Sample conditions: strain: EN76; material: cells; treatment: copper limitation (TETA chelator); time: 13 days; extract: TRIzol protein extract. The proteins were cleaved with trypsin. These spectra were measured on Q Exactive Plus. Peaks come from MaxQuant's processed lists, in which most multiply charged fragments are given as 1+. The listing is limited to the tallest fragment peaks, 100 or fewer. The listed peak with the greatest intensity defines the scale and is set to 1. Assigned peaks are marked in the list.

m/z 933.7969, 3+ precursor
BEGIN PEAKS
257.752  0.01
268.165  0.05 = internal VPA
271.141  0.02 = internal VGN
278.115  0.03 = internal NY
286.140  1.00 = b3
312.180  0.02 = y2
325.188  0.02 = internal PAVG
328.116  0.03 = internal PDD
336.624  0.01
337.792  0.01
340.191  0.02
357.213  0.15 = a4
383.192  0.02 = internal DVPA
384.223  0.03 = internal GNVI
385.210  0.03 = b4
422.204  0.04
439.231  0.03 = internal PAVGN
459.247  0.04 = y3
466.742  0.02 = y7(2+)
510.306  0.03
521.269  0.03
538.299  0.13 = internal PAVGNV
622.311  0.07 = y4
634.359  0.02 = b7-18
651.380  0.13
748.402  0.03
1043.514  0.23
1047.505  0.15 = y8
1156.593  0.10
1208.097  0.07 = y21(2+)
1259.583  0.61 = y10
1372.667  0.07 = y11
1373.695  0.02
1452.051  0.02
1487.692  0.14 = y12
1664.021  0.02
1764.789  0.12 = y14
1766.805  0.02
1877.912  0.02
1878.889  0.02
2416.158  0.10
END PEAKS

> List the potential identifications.
GIDVPAVGNVINYDIPDDPNVYFHR (0.99)

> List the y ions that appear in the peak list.
y2, y3, y4, y7, y8, y10, y11, y12, y14 and y21.

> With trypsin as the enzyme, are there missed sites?
None present.

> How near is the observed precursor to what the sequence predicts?
Calculated m/z: 933.7961; error: +0.9 ppm.